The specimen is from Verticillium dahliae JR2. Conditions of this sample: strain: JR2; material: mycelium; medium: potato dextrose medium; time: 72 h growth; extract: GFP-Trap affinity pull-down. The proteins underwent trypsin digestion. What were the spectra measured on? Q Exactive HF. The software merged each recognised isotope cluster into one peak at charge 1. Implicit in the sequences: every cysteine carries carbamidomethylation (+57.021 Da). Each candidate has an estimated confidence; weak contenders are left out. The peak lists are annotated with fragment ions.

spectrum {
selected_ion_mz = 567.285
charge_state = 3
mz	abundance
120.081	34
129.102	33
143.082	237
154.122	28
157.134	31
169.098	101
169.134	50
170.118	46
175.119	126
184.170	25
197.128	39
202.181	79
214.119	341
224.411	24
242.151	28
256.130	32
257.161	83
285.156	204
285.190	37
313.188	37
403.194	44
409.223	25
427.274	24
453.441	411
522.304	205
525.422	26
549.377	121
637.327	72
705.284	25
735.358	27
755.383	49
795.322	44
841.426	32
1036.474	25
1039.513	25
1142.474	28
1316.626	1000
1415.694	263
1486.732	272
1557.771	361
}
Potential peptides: none found
Observed mass: 1698.833 Da